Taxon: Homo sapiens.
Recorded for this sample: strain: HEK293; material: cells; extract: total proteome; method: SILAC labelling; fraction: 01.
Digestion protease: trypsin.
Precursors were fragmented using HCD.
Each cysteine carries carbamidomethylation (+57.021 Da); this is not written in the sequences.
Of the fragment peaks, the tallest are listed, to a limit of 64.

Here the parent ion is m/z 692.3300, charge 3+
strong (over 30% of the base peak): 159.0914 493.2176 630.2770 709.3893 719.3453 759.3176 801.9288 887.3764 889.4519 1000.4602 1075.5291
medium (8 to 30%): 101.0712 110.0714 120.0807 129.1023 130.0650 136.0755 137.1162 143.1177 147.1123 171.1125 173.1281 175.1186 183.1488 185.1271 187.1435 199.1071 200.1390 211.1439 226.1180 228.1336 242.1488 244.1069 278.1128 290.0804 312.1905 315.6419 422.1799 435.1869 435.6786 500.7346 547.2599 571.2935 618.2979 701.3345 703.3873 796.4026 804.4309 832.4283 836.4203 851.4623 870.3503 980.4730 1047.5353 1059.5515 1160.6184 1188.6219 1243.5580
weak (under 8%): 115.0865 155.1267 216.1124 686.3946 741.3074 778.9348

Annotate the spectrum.
y1 +R 175.1186, y3 +CS 422.1799, y4 +A 493.2176, y5 +H 630.2770, y5^2+ 315.6419, y6 +E 759.3176, y7 +Q 887.3764, y8 +L 1000.4602, y8^2+ 500.7346, y10 +GW 1243.5580, b4 547.2599, b5 +A 618.2979, b6 +T 719.3453, b7 +L 832.4283, b8 +G 889.4519, b9 +W 1075.5291, b10 +L 1188.6219, y6-H2O 741.3074, y7-NH3 870.3503, y7-H2O^2+ 435.1869, y7-NH3^2+ 435.6786, b6-H2O 701.3345, a7 804.4309, a9 1047.5353, a10 1160.6184, int. LG-CO 143.1177, int. LG 171.1125, int. GW-CO 216.1124, int. LQ 242.1488, int. GW 244.1069, imm. Q 101.0712, imm. H 110.0714, imm. F 120.0807, imm. W 159.0914

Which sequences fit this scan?
* RNFEATLGWLQEHACSR [99%]

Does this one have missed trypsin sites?
It contains 1, located after R1.

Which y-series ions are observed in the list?
y1, y3, y4, y5, y6, y7, y8 and y10.

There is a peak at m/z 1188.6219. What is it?
m/z 1188.6219 represents b10, namely the first 10 residues (RNFEATLGWL), charge 1+.